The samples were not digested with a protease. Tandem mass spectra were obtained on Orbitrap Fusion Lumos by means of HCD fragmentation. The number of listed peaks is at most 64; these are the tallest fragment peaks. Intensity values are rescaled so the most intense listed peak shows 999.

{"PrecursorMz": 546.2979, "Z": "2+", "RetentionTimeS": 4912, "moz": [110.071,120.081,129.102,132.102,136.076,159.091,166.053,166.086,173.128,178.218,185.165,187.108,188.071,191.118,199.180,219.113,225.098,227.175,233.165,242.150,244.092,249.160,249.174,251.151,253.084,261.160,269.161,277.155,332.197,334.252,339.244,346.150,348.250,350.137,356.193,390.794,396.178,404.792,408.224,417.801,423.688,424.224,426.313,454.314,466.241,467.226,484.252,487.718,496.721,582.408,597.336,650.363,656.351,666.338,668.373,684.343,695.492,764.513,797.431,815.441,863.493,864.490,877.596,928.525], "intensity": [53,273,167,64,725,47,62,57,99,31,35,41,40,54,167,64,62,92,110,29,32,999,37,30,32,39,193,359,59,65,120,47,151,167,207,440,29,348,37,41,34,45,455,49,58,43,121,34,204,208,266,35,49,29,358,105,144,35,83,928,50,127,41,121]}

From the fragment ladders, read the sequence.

Precursor at m/z 546.2979 and 2+, hence neutral mass 1090.581 Da.

y ladder, starting at 19.018 for water plus a proton, read from the C-terminus:
y1 132.102: +113.084 = L/I
y2 269.161: +137.059 = H
y3 356.193: +87.032 = S
y4 484.252: +128.059 = Q
y5 597.336: +113.084 = L/I
y6 668.373: +71.037 = A
y7 815.441: +147.068 = F
y8 928.525: +113.084 = L/I
Subtracting the last y ion from MH+: 163.06 = Y

b ladder (N-terminus first), start = proton (1.007):
b2 277.155: +276.148 = a gap that may be L/I + Y (this step gives no order)
b3 424.224: +147.069 = F

YLFALQSHL, calculated mass 1090.581 Da, is the peptide that was matched. Note that the steps do not separate L from I.

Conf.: 0.99
Fragment annotation:
| m/z | ion |
|---|---|
| 110.071 | imm(H) |
| 120.081 | imm(F) |
| 132.102 | y1 |
| 136.076 | imm(Y) |
| 191.118 | FA-CO internal |
| 219.113 | FA internal |
| 225.098 | SH internal |
| 233.165 | LF-CO internal |
| 242.150 | LQ internal |
| 249.160 | a2 |
| 251.151 | y2-H2O |
| 261.160 | LF internal |
| 269.161 | y2 |
| 277.155 | b2 |
| 332.197 | LFA internal |
| 356.193 | y3 |
| 408.224 | y7^2 |
| 424.224 | b3 |
| 466.241 | y4-H2O |
| 467.226 | y4-NH3 |
| 484.252 | y4 |
| 597.336 | y5 |
| 650.363 | y6-H2O |
| 668.373 | y6 |
| 797.431 | y7-H2O |
| 815.441 | y7 |
| 928.525 | y8 |